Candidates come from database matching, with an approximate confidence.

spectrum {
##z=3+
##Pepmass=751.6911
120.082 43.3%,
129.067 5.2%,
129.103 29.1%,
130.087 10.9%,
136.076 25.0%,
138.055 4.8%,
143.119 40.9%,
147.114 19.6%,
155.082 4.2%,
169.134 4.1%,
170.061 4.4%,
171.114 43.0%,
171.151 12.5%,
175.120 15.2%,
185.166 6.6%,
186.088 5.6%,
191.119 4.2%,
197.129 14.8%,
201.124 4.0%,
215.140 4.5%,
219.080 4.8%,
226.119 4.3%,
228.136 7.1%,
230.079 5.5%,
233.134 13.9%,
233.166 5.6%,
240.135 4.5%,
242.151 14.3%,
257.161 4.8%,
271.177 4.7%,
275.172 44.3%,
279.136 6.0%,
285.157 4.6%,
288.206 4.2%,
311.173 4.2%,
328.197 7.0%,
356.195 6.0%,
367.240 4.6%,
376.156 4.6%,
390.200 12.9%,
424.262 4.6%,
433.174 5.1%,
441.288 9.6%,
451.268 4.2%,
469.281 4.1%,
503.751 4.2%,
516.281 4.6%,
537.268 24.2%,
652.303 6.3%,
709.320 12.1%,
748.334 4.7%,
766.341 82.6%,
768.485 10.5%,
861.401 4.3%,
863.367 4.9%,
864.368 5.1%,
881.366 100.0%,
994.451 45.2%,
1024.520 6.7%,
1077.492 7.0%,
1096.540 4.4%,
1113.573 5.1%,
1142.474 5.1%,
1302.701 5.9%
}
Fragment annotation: y1 at 147.11 | y3 at 275.17 | y4 at 390.20 | y5 at 537.27 | y6 at 652.30 | y7 at 709.32 | y8 at 766.34 | y9 at 881.37 | y10 at 994.45 | b2 at 171.11 | b3 at 242.15 | b5 at 356.20 | b6 at 469.28 | y1-H2O at 129.10 | y1-NH3 at 130.09 | y2-NH3 at 201.12 | y3-H2O at 257.16 | y8-H2O at 748.33 | y9-H2O at 863.37 | y11-CH4SO at 1077.49 | b6-H2O at 451.27 | b12-NH3 at 1024.52 | a2 at 143.12 | a5 at 328.20 | a6 at 441.29 | internal AG at 129.07 | internal AGG at 186.09 | internal AM(+15.99) at 219.08 | internal LN at 228.14 | internal DGG at 230.08 | internal GLN at 285.16 | internal M(+15.99)ID at 376.16 | immonium F at 120.08 | y9-H2O isotope at 864.37
Peptide call: GLAGGLNGLNSSAM(+15.99)IDGGDFDGAK
Est. probability: 99%
Monoisotopic mass: 2252.0379 Da; Precursor mass error: +6.0 ppm; Matched intensity: 76%; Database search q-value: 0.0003; Measured neutral mass: 2252.051 Da

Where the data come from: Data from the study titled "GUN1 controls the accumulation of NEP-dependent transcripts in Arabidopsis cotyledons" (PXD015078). The sample originates from Arabidopsis thaliana. The protease here was trypsin. Acquired on Q Exactive.